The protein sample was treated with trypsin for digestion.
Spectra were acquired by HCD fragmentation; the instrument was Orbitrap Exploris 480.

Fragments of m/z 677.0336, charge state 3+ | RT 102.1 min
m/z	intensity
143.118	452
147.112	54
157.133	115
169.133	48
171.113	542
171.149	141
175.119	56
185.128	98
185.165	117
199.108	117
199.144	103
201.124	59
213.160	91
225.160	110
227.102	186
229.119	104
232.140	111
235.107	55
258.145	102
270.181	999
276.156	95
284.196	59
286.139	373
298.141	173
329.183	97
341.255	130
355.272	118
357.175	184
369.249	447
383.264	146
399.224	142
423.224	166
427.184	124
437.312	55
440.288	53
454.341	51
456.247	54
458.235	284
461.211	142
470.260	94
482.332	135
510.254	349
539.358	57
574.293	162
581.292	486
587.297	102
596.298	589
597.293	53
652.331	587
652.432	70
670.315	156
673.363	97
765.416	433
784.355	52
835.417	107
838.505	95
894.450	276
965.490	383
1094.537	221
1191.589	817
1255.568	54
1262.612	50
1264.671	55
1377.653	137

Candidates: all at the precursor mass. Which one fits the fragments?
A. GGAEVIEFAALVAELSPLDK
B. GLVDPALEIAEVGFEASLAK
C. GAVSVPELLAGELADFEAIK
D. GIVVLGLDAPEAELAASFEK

(D)
Matched ions (b and y): 1 for A, 5 for B, 1 for C and 22 for D.

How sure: high
Labelled peaks:
147.11 → y1
276.16 → y2
423.22 → y3
510.25 → y4
581.29 → y5
652.33 → y6
765.42 → y7
894.45 → y8
965.49 → y9
1094.54 → y10
1191.59 → y11
596.30 → y11++
1262.61 → y12
1377.65 → y13
171.11 → b2
270.18 → b3
369.25 → b4
482.33 → b5
539.36 → b6
652.43 → b7
838.51 → b9
1264.67 → b13
258.15 → y2-H2O
587.30 → y11-H2O++
143.12 → a2
341.26 → a4
454.34 → a5
157.13 → int. LA-CO
171.15 → int. VV-CO
185.13 → int. LA
185.17 → int. IV-CO
199.11 → int. PE-CO
199.14 → int. VV
201.12 → int. LD-CO
213.16 → int. IV
227.10 → int. PE
229.12 → int. LD
235.11 → int. SF
284.20 → int. LGL
286.14 → int. GLD
298.14 → int. APE
357.18 → int. GLDA
383.26 → int. VLGL
399.22 → int. LGLD
427.18 → int. PEAE